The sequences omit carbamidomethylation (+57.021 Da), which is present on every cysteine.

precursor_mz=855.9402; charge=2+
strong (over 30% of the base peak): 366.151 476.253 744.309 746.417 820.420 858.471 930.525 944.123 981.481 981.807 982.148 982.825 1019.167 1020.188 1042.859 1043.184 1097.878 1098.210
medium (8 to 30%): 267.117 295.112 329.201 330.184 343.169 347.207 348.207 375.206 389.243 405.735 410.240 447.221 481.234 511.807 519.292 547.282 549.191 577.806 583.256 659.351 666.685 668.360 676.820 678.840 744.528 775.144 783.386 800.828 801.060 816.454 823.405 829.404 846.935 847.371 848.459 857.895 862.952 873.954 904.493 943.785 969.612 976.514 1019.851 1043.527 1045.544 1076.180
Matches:
* AKFEAFDWDVLEIK, probability 75%
* AKFEAFDWDVIEIK, probability 10%
The sequence fits with Ile and with Leu.
Precursor neutral mass: 1709.866 Da
Fragment ions (top candidate): y3 389.243; y13^2 820.420; b3 347.207; b4 476.253; b5 547.282; b3-18 329.201; b3-17 330.184; a5 519.292; precursor-18^2 846.935

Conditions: Sample species: Flavobacterium sp. F52. Sample conditions: strain: DSM2064 (UW101); material: whole cells; medium: minimal A medium with glucose. The sample was digested using trypsin. Data acquired on Orbitrap Fusion.